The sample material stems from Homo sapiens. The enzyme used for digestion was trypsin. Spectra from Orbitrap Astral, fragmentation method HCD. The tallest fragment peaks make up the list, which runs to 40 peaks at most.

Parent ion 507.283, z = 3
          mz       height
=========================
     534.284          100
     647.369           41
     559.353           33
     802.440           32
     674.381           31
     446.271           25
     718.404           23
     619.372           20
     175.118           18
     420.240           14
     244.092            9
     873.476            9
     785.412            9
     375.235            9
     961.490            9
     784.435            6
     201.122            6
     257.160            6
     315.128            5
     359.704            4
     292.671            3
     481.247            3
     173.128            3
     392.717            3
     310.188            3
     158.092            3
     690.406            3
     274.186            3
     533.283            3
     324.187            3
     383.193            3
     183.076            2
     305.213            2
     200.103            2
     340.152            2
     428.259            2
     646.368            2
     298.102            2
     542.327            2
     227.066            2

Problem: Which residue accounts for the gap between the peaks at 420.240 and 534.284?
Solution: The observed gap, 114.044, agrees with the residue mass of asparagine (N), 114.043.

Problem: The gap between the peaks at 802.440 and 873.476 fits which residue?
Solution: The spacing comes out at 71.036. That corresponds to alanine (A), residue mass 71.037.

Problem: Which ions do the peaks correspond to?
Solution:
mz,ion
158.092,y1-NH3
173.128,internal TV-CO
175.118,y1
200.103,internal AQ
201.122,internal TV
244.092,internal QD
257.160,y2-NH3
274.186,y2
305.213,cleaved tag
315.128,internal AQD
375.235,y3
392.717,y7-H2O^2
420.240,b1
428.259,y4-H2O
446.271,y4
534.284,b2
542.327,y5-NH3
559.353,y5
619.372,a3
647.369,b3
674.381,y6
690.406,a4
718.404,b4
784.435,y7-H2O
785.412,y7-NH3
802.440,y7
873.476,y8
961.490,b6

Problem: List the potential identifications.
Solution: (tmtpro)-DNLAQDLATVR
Reliability: almost certain, 99%

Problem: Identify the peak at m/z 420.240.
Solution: For m/z 420.240, the assignment is b1: the first residue (D), charge 1+.

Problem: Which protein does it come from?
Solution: Glial fibrillary acidic protein (GFAP, P14136), residues 142 to 152.